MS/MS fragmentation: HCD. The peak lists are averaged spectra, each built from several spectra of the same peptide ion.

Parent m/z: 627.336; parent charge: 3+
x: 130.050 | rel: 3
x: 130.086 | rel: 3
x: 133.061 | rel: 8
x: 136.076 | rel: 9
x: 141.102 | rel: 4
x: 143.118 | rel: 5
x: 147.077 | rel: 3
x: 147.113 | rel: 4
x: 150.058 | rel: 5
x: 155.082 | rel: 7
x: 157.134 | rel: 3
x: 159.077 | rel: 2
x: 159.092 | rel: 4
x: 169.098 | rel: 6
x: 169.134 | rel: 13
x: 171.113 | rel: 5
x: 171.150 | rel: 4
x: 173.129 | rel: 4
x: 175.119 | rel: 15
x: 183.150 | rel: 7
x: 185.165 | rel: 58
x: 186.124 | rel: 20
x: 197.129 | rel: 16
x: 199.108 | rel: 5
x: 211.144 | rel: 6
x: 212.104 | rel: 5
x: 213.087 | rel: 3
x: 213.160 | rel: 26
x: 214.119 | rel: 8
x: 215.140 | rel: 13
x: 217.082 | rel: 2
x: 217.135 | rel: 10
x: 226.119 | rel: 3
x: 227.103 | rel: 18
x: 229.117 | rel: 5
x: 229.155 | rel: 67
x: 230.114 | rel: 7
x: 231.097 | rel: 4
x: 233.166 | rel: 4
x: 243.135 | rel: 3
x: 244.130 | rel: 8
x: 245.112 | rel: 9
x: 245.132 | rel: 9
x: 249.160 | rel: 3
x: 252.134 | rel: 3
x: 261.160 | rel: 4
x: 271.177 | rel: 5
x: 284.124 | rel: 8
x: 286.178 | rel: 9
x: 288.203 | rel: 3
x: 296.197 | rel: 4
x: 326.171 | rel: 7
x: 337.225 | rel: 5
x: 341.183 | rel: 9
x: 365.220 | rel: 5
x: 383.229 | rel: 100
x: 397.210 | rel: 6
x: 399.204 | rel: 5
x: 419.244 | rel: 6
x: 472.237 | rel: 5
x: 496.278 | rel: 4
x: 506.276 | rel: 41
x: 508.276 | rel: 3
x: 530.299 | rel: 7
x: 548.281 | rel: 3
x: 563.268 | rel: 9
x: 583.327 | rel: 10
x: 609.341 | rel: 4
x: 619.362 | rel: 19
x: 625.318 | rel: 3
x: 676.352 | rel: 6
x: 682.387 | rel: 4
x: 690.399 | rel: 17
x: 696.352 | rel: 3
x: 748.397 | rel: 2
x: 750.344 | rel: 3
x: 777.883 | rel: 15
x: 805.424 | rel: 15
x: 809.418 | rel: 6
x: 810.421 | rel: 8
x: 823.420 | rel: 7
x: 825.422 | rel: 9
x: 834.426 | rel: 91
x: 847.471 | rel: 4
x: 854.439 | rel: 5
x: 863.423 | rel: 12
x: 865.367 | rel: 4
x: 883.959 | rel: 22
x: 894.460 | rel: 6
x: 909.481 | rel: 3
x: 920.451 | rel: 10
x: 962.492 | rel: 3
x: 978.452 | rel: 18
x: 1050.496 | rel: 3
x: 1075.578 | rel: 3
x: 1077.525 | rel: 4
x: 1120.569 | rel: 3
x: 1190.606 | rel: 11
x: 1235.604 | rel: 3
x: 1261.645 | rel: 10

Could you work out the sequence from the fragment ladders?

Charge 3+ and m/z 627.336 put the neutral mass of the precursor at 1878.986 Da.

Stepping through the y ions from the C-terminus, beginning from water plus a proton (19.018):
y1 175.119: +156.101 = R
y2 288.203: +113.084 = L/I
y3 419.244: +131.041 = M
y4 506.276: +87.032 = S
y5 619.362: +113.086 = L/I
y6 690.399: +71.037 = A
y7 805.424: +115.025 = D
y8 920.451: +115.027 = D
y10 1120.569: +200.118 = a gap that may be L/I + S, or T + V (this step gives no order)
y11 1235.604: +115.035 = D
The last y ion falls 644.39 short of MH+, which corresponds to a stretch of undetermined residues

With a proton (1.007) as the starting point, the b ladder from the N-terminus reads:
b2 213.160: +212.153 = a gap that may be L/I + V (this step gives no order)
b ion 847.471: +634.311 = a stretch of undetermined residues
b ion 1075.578: +228.107 = a gap that may be D + L/I, or E + V, or M + P (this step gives no order)
b ion 1190.606: +115.028 = D
b ion 1261.645: +71.039 = A

Between the cleavages of b 213.160 and y 1235.604, by the precursor mass: 432.24 = a stretch of undetermined residues
Between the cleavages of b 847.471 and y 1120.569, by the precursor mass: 87.04 = S
Between the cleavages of b 847.471 and y 920.451, by the precursor mass: 113.08 = L/I

From these steps alone: {212.153}{432.24}DSLDDALSMLR. L = Leu or Ile.

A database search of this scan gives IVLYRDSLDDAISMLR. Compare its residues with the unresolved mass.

The gap of 212.153 is IV, calculated 212.152.
The gap of 432.24 is LYR, calculated 432.249.
Its calculated mass is 1878.987 Da, and the precursor gives 1878.986.

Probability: 0.99
Annotation: 175.119 = y1 +R | 288.203 = y2 +L | 419.244 = y3 +M | 506.276 = y4 +S | 619.362 = y5 +I | 690.399 = y6 +A | 805.424 = y7 +D | 920.451 = y8 +D | 1120.569 = y10 +SL | 1235.604 = y11 +D | 696.352 = y12^2+ +R | 777.883 = y13^2+ +Y | 834.426 = y14^2+ +L | 883.959 = y15^2+ +V | 213.160 = b2 +IV | 847.471 = b7 | 1075.578 = b9 +LD | 1190.606 = b10 +D | 1261.645 = b11 +A | 271.177 = y2-NH3 | 245.132 = y4-NH3^2+ | 825.422 = y14-H2O^2+ | 185.165 = a2 | 229.117 = internal LD | 548.281 = internal LYRD | 136.076 = imm(Y)